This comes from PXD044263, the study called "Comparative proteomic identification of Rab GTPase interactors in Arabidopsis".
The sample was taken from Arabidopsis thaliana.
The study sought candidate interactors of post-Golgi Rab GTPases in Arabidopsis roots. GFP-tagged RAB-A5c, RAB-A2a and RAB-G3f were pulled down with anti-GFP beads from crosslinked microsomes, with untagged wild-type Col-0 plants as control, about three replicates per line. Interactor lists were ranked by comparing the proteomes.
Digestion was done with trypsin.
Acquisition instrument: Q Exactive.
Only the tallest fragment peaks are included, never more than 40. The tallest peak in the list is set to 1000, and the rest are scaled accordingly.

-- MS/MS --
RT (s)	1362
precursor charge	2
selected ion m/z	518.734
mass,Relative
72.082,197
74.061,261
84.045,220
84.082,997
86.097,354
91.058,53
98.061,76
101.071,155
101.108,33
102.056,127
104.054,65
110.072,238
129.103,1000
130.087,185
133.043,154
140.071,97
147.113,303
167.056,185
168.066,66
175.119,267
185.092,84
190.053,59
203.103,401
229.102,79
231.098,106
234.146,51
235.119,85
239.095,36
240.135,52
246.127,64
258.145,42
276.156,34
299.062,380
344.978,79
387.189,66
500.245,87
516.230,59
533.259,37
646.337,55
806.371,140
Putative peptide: TEC(cam)LQEEK
Estimated probability: 99%
Lower-ranked matches: -
Theoretical neutral mass: 1035.4543 Da
Explained intensity: 67%
Cleavages seen: 5 of 7
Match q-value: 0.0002
Order taken from the database: T1-E2, Q5-E6
Peak assignments:
147.113 y1
276.156 y2
533.259 y4
646.337 y5
806.371 y6
231.098 b2
129.103 y1-H2O
130.087 y1-NH3
258.145 y2-H2O
387.189 y3-H2O
516.230 y4-NH3
74.061 a1
203.103 a2
84.045 immonium E-H2O
84.082 immonium K-NH3
86.097 immonium L/I
101.071 immonium Q
101.108 immonium K
102.056 immonium E
133.043 immonium C(cam)